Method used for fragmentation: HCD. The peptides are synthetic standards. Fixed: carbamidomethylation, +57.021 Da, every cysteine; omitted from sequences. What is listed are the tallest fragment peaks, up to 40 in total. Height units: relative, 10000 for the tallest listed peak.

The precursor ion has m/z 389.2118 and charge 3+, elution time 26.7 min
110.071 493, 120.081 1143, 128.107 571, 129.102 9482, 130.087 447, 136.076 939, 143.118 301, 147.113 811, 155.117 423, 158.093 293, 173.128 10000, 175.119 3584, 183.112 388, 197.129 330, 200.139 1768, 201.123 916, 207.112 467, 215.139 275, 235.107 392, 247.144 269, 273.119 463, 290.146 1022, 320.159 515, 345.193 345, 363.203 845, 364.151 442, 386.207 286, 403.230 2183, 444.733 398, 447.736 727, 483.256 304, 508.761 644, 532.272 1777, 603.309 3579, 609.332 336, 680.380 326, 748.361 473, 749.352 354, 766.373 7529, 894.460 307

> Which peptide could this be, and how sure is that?
SLAKYAELDR
Estimated confidence: near certain, 99%

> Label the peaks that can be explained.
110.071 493 [?], 120.081 1143 [?], 128.107 571 [?], 129.102 9482 [?], 130.087 447 [?], 136.076 939 [Imm-Y], 143.118 301 [?], 147.113 811 [?], 155.117 423 [?], 158.093 293 [y1-NH3], 173.128 10000 [a2], 175.119 3584 [y1], 183.112 388 [b2-H2O], 197.129 330 [?], 200.139 1768 [AK internal], 201.123 916 [b2], 207.112 467 [YA-CO internal], 215.139 275 [?], 235.107 392 [YA internal], 247.144 269 [?], 273.119 463 [y2-NH3], 290.146 1022 [y2], 320.159 515 [?], 345.193 345 [?], 363.203 845 [AKY internal], 364.151 442 [YAE internal], 386.207 286 [y3-NH3], 403.230 2183 [y3], 444.733 398 [?], 447.736 727 [y7^2], 483.256 304 [y8^2], 508.761 644 [?], 532.272 1777 [y4], 603.309 3579 [y5], 609.332 336 [?], 680.380 326 [?], 748.361 473 [y6-H2O], 749.352 354 [y6-NH3], 766.373 7529 [y6], 894.460 307 [y7]

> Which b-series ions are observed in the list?
b2.